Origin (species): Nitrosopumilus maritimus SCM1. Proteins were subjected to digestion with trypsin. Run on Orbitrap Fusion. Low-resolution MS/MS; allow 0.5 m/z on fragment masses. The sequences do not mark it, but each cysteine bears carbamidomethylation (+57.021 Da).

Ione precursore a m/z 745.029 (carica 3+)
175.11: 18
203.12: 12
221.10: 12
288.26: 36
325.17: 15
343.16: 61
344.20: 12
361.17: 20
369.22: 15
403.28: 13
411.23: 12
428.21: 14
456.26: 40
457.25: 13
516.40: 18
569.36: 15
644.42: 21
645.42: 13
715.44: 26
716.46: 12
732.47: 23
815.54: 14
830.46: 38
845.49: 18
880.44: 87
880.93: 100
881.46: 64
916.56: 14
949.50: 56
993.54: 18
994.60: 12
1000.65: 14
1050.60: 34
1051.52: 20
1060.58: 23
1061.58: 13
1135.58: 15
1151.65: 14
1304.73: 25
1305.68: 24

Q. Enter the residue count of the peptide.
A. Length: 21 residues.

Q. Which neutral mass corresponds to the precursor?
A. 2232.065 Da, which is the difference m/z − 1.00728 multiplied by 3.

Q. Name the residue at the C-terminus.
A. Arginine, i.e. R.

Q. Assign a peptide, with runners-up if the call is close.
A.
1) SDGTIPEDNPFGSAIYSIGHR (90%)
2) YGATLVSCGATTGYDAQIDLR via the M+1 peak (5%)
Another sequence also explains some of the peaks.

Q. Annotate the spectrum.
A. y1 at 175.11, y3 at 369.22, y5 at 569.36, y6 at 732.47, y7 at 845.49, y8 at 916.56, y10 at 1060.58, y11^3 at 403.28, y12 at 1304.73, y16^2 at 880.44, b2 at 203.12, b4 at 361.17, y6-NH3 at 715.44, b4-H2O at 343.16, b5-H2O at 456.26, b5-H2O isotope at 457.25, y6-NH3 isotope at 716.46, y10 isotope at 1061.58, y12 isotope at 1305.68